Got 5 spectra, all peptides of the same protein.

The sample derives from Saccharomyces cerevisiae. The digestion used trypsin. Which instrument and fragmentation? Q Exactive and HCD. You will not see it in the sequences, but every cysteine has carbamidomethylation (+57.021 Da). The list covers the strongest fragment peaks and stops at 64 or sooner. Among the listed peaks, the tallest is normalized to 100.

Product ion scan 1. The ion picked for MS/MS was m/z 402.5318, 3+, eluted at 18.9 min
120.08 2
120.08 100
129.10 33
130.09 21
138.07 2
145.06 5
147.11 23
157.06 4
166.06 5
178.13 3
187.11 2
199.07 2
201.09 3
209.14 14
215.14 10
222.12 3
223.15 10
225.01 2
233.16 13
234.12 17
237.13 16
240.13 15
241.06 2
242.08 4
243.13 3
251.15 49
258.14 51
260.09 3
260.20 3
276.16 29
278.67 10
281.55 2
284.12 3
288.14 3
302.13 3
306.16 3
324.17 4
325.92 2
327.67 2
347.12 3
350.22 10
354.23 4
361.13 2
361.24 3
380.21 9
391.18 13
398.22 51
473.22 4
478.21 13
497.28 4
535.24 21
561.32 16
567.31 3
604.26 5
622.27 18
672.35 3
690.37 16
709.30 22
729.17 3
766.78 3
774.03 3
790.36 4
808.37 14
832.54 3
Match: FLHVSSGSDEK
Confidence: secure, 99%
What each peak is: 120.08 (immonium F) | 129.10 (y1-H2O) | 130.09 (y1-NH3) | 145.06 (internal SG) | 147.11 (y1) | 187.11 (internal VS) | 209.14 (internal HV-CO) | 223.15 (internal LH-CO) | 233.16 (a2) | 237.13 (internal HV) | 242.08 (internal GSD-H2O) | 251.15 (internal LH) | 258.14 (y2-H2O) | 260.09 (internal GSD) | 276.16 (y2) | 306.16 (internal HVS-H2O) | 324.17 (internal HVS) | 347.12 (internal SGSD) | 350.22 (internal LHV) | 380.21 (b3-H2O) | 391.18 (y3) | 398.22 (b3) | 473.22 (y9++) | 478.21 (y4) | 497.28 (b4) | 535.24 (y5) | 604.26 (y6-H2O) | 622.27 (y6) | 709.30 (y7) | 790.36 (y8-H2O) | 808.37 (y8)

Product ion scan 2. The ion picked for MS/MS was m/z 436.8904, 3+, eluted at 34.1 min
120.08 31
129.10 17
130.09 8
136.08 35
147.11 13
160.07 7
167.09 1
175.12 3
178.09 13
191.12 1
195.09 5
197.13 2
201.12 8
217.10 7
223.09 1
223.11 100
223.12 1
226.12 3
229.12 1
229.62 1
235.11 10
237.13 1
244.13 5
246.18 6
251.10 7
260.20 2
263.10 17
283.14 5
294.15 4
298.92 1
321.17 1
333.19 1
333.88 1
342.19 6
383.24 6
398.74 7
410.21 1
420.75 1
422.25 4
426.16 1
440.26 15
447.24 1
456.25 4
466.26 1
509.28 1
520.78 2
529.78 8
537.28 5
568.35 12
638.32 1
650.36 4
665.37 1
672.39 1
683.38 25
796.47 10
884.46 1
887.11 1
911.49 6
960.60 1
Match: SYFDLN(+0.98)KGHVK
Confidence: secure, 99%
What each peak is: 120.08 (immonium F) | 129.10 (y1-H2O) | 130.09 (y1-NH3) | 136.08 (immonium Y) | 147.11 (y1) | 167.09 (internal GH-CO) | 195.09 (internal GH) | 201.12 (internal DL-CO) | 223.11 (a2) | 229.12 (internal DL) | 235.11 (internal FD-CO) | 237.13 (internal HV) | 244.13 (internal N(+0.98)K) | 246.18 (y2) | 251.10 (b2) | 263.10 (internal FD) | 294.15 (internal GHV) | 342.19 (y6++) | 383.24 (y3) | 398.74 (y7++) | 422.25 (y4-H2O) | 426.16 (internal YFD) | 440.26 (y4) | 447.24 (y8-H2O++) | 456.25 (y8++) | 520.78 (y9-H2O++) | 529.78 (y9++) | 568.35 (y5) | 683.38 (y6) | 796.47 (y7) | 911.49 (y8)

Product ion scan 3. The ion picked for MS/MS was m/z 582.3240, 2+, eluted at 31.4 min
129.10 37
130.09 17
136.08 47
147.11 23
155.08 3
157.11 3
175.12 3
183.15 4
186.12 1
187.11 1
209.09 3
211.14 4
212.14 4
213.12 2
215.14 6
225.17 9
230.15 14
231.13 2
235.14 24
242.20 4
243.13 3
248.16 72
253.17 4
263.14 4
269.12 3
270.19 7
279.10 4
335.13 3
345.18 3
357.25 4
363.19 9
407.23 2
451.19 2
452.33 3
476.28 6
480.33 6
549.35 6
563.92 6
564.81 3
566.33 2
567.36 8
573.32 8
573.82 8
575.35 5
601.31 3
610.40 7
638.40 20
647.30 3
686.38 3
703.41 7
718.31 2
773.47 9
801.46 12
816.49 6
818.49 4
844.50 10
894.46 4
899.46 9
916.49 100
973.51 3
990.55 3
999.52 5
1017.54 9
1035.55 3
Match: RLPLSAYDTK
Confidence: secure, 99%
What each peak is: 129.10 (y1-H2O) | 130.09 (y1-NH3) | 136.08 (immonium Y) | 147.11 (y1) | 183.15 (internal LP-CO) | 211.14 (internal LP) | 230.15 (y2-H2O) | 231.13 (y2-NH3) | 242.20 (a2) | 248.16 (y2) | 253.17 (b2-NH3) | 270.19 (b2) | 279.10 (internal YD) | 345.18 (y3-H2O) | 363.19 (y3) | 452.33 (a4) | 480.33 (b4) | 549.35 (b5-H2O) | 567.36 (b5) | 573.32 (p-H2O++) | 573.82 (p-H2O++ isotope) | 610.40 (a6) | 638.40 (b6) | 647.30 (internal PLSAYD) | 773.47 (a7) | 801.46 (b7) | 894.46 (y8) | 899.46 (b8-NH3) | 916.49 (b8) | 999.52 (b9-H2O) | 1017.54 (b9)

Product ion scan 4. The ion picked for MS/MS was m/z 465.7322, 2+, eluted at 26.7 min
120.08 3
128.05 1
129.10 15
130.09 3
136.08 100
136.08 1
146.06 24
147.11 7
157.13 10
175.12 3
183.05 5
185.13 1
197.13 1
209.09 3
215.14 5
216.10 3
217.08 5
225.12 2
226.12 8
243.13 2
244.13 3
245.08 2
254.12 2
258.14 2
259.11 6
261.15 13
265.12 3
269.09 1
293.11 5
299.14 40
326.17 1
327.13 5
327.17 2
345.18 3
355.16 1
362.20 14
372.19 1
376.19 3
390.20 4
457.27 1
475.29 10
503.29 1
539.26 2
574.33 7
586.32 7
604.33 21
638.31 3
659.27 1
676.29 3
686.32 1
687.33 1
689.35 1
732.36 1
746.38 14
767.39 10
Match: YYELTNK
Confidence: secure, 99%
What each peak is: 129.10 (y1-H2O) | 130.09 (y1-NH3) | 136.08 (immonium Y) | 147.11 (y1) | 197.13 (internal LT-H2O) | 215.14 (internal LT) | 216.10 (internal TN) | 225.12 (internal EL-H2O) | 243.13 (internal EL) | 244.13 (y2-NH3) | 261.15 (y2) | 265.12 (internal YE-CO) | 293.11 (internal YE) | 299.14 (a2) | 327.13 (b2) | 345.18 (y3-NH3) | 362.20 (y3) | 457.27 (y4-H2O) | 475.29 (y4) | 586.32 (y5-H2O) | 604.33 (y5) | 767.39 (y6)

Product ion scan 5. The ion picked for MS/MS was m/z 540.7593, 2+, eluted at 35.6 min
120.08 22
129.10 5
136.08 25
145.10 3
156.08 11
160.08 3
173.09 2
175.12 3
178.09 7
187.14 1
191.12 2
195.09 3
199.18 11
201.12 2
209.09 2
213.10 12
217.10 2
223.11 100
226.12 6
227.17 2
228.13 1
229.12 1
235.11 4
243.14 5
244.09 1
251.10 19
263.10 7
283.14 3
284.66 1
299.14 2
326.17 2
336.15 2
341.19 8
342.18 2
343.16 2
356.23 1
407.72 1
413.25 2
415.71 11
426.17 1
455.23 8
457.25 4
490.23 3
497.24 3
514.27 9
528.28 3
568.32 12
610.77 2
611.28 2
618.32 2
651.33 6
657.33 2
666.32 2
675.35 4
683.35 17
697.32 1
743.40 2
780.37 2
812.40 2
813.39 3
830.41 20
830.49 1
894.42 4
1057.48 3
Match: SYFDLNKGH
Confidence: secure, 99%
What each peak is: 120.08 (immonium F) | 136.08 (immonium Y) | 156.08 (y1) | 195.09 (y2-H2O) | 201.12 (internal DL-CO) | 213.10 (y2) | 223.11 (a2) | 228.13 (internal LN) | 229.12 (internal DL) | 235.11 (internal FD-CO) | 243.14 (internal NK) | 251.10 (b2) | 263.10 (internal FD) | 284.66 (y5++) | 341.19 (y3) | 342.18 (y6++) | 343.16 (internal DLN) | 356.23 (internal LNK) | 413.25 (internal LNKG) | 415.71 (y7++) | 426.17 (internal YFD) | 455.23 (y4) | 490.23 (internal FDLN) | 497.24 (y8++) | 568.32 (y5) | 666.32 (y6-NH3) | 683.35 (y6) | 812.40 (y7-H2O) | 813.39 (y7-NH3) | 830.41 (y7)

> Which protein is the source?
Dolichyl-diphosphooligosaccharide--protein glycosyltransferase subunit 1 (OST1, P41543).

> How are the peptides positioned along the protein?
RLPLSAYDTK (162-171), YYELTNK (254-260), FLHVSSGSDEK (348-358), SYFDLNKGH (408-416), SYFDLNKGHVK (408-418).

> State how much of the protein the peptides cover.
Coverage 8% (39/476 residues).